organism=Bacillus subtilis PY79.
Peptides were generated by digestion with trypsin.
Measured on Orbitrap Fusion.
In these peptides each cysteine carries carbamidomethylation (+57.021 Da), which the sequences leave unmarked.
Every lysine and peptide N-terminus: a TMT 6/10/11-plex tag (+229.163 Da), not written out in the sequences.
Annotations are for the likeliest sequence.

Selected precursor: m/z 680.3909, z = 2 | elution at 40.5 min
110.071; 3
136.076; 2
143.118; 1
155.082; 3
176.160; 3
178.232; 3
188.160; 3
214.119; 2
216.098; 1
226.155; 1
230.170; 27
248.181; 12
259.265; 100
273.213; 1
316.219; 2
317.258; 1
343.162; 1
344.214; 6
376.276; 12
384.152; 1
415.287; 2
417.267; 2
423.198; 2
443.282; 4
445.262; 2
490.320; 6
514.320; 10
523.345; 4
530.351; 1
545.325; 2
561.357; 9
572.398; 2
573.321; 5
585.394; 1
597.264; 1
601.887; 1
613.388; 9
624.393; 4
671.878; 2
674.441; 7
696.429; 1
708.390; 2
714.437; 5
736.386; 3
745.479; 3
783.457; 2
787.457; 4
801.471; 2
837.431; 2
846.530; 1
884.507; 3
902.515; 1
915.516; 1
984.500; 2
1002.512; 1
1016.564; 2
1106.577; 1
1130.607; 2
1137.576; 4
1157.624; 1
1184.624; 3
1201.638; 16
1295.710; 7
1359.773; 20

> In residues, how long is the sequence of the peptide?
Residue count: 7.

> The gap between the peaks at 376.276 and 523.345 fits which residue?
The difference is 147.069, which corresponds to phenylalanine (F), residue mass 147.068.

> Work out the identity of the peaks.
  136.076 imm. Y
  230.170 tag ion
  316.219 a1
  344.214 b1
  376.276 y1
  417.267 a2
  445.262 b2
  523.345 y2
  545.325 a3
  573.321 b3
  624.393 y3
  671.878 precursor-NH3++
  708.390 a4
  736.386 b4
  787.457 y4
  837.431 b5
  915.516 y5
  984.500 b6
  1016.564 y6
  1359.773 precursor

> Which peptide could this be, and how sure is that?
  NTQYTFK (very high, 99%)

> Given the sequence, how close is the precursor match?
The mass error is +5.3 ppm, as the calculated m/z is 680.3873.

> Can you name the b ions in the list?
b1, b2, b3, b4, b5 and b6.